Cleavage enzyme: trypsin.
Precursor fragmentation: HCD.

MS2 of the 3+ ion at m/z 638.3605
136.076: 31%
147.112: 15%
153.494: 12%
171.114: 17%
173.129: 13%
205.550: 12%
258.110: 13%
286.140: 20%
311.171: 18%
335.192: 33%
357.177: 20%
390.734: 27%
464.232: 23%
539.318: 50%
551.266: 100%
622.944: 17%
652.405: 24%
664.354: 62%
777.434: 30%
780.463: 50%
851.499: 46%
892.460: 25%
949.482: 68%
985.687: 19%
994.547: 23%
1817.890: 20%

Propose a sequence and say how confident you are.
APSLGLIQALGDILSESTK
Estimated probability: 0.99

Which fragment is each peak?
147.112 y1 | 171.114 internal-LG | 286.140 internal-LGD | 335.192 y3 | 357.177 internal-ALGD | 464.232 y4 | 539.318 b6 | 551.266 y5 | 652.405 b7 | 664.354 y6 | 777.434 y7 | 780.463 b8 | 851.499 b9 | 892.460 y8 | 949.482 y9

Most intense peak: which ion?
m/z 551.266 represents y5, namely the last 5 residues (SESTK), charge 1+.